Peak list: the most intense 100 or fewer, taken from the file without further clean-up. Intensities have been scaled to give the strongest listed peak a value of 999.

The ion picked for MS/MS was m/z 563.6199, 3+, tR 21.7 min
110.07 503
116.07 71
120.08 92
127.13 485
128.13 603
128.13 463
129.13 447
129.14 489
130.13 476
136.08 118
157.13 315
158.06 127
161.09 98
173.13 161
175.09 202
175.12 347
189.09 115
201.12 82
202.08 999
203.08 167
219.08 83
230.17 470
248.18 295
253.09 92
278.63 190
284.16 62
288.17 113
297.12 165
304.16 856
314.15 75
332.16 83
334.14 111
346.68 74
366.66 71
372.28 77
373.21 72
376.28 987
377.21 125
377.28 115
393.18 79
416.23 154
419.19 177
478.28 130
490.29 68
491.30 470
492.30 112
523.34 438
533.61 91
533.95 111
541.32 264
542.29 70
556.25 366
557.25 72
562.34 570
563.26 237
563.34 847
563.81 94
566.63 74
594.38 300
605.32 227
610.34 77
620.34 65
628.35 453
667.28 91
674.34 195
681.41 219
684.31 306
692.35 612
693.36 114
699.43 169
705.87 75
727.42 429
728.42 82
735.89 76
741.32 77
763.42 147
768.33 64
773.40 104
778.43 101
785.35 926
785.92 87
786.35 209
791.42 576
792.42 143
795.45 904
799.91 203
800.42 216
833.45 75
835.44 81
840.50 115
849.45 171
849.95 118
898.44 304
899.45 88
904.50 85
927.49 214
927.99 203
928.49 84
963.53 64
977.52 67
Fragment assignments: y6 at 785.35, y2 at 304.16, b4 at 692.35, reporter at 128.13, b5 at 791.42, imm H at 110.07, reporter at 129.14, reporter at 127.13, reporter at 130.13, whole tag at 230.17, reporter at 128.13, b4-CH4SO at 628.35, reporter at 129.13, b5-CH4SO at 727.42, y4 at 556.25, y1 at 175.12, y5 at 684.31, y7 at 898.44, b3-CH4SO at 541.32, b3 at 605.32, y6 M+1 at 786.35, b4-H2O at 674.34, y4^2+ at 278.63, y3 at 419.19, a5 at 763.42, b5 M+1 at 792.42, b1 at 377.21, b6-CH4SO at 840.50, b4 M+1 at 693.36, y5-NH3^2+ at 334.14, b5-H2O at 773.40, y5-NH3 at 667.28, y7 M+1 at 899.45, b6 at 904.50, b5-CH4SO M+1 at 728.42, y6^2+ at 393.18, y4 M+1 at 557.25, p-CH4SO^3+ at 542.29, b2 at 490.29, y6-NH3 at 768.33
Sequences that fit:
* (tmt)-M(ox)IDSVITQHDER (confident)
PTMs: a TMT 6/10/11-plex tag on the N-terminus and oxidation on M1
Theoretical neutral mass: 1687.8402 Da
Backbone bonds with an ion: 11 of 11
From protein: Polyribonucleotide nucleotidyltransferase (pnp, A0A411DQJ8)
Location: 372-383
Neutral mass: 1687.838 Da
Cleavage: one end was not made by the enzyme
Stretches of unproven order: none

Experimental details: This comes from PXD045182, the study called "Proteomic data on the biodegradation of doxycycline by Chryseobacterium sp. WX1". Organism(s): Chryseobacterium sp. P567. The sample: strain: WX1; material: cells; time: 24 h; medium: doxycycline degradation medium. Digestion enzyme: trypsin. Note that the data were acquired on Orbitrap Exploris 480 with HCD fragmentation.